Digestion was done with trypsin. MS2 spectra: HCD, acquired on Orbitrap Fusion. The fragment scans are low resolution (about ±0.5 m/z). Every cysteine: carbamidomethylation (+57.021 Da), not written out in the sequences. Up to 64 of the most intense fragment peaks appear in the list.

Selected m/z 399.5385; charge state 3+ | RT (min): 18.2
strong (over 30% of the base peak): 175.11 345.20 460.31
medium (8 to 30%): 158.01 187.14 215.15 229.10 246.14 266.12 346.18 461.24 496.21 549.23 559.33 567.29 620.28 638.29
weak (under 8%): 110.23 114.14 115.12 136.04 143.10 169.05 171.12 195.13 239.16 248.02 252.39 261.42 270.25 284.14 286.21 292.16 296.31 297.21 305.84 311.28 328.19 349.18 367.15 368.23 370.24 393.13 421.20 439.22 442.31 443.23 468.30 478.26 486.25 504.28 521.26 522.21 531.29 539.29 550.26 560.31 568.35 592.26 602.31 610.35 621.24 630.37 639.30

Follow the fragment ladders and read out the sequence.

From precursor m/z 399.5385 and charge 3+, the neutral mass comes to 1195.594 Da.

y series read C-terminus first; origin at water plus a proton (19.018):
y1 175.11: +156.09 = R
y2 246.14: +71.03 = A
y3 345.20: +99.06 = V
y4 460.31: +115.11 = D
y5 559.33: +99.02 = V
y6 630.37: +71.04 = A
Taking the last y ion from MH+ leaves 566.23 = an unassigned stretch

For the b series, read from the N-terminus and start from a proton (1.007):
b 266.12: +265.11 = maybe H + K/Q; order not shown
b 367.15: +101.03 = T
b 496.21: +129.06 = E
b 567.29: +71.08 = A
b 638.29: +71.00 = A

Together the steps give <gap 265.11>TEAAVDVAR, with each open stretch written as its mass.

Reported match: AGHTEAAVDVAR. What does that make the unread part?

Gap 265.11 -> AGH (265.117)
Peptide mass: 1195.595 Da (calculated).

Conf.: 99%
Annotation:
mz,ion
460.31,y4
345.20,y3
175.11,y1
638.29,b7
567.29,b6
559.33,y5
246.14,y2
461.24,y4 M+1
620.28,b7-H2O
549.23,b6-H2O
229.10,y2-NH3
496.21,b5
266.12,b3
158.01,y1-NH3
621.24,b7-H2O M+1
367.15,b4
568.35,b6 M+1
639.30,b7 M+1
349.18,b4-H2O
550.26,b6-H2O M+1
560.31,y5 M+1
630.37,y6